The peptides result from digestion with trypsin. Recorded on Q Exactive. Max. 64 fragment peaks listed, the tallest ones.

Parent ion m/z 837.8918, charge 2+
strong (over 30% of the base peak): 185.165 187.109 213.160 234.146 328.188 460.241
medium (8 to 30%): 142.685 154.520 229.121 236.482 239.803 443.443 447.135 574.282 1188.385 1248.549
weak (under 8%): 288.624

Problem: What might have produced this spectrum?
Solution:
#1 VLDVTDDDVENPESK (0.90)

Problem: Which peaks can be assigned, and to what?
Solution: 185.165: a2 | 213.160: b2 | 229.121: internal-LD | 234.146: y2 | 328.188: b3 | 447.135: internal-TDDD | 460.241: y4 | 574.282: y5

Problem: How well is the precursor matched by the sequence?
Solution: Theory gives m/z 837.8889; the error is then +3.5 ppm.

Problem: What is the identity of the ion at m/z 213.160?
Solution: Ion: b2. m/z: 213.160. Corresponds to the first 2 residues (VL), charge 1+.

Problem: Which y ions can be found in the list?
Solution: y2, y4 and y5.